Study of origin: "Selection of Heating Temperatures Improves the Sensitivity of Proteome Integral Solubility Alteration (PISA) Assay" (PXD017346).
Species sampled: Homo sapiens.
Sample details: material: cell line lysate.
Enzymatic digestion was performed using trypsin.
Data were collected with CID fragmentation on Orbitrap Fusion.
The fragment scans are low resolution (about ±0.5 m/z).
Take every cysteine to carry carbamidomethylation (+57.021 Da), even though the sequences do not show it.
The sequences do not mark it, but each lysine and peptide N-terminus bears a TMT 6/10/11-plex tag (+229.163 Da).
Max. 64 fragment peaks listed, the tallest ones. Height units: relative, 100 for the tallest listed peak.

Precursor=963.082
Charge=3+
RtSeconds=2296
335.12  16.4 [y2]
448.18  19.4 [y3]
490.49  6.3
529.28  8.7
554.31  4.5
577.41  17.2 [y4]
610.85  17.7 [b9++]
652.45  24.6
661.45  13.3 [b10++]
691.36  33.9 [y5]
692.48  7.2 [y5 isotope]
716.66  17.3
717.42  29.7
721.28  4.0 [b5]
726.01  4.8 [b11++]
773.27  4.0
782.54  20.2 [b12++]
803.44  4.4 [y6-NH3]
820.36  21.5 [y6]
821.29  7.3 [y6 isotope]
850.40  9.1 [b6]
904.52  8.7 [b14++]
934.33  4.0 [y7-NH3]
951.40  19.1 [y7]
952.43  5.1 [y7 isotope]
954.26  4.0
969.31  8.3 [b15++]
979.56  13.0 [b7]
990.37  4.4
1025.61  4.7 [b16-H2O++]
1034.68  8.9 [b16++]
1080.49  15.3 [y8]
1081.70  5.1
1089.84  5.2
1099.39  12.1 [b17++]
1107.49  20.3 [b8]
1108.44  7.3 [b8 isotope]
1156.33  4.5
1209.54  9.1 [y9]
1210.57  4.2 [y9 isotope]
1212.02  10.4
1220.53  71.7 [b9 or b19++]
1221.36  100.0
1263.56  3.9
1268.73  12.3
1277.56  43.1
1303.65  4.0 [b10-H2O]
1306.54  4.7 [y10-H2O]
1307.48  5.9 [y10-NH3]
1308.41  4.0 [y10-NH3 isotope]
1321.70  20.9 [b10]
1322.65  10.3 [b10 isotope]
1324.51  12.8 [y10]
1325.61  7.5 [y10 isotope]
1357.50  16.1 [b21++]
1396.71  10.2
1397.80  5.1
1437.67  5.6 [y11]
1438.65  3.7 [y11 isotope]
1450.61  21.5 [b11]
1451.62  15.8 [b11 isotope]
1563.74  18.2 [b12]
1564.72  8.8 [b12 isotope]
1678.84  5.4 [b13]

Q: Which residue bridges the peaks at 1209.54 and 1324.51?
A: The distance between the peaks is 114.97, which fits the residue mass of aspartate (D), 115.03.

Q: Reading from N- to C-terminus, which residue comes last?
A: R = arginine.

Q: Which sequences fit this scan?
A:
  SSSDDEEQLTELDEEMENEICR (confident, 99%)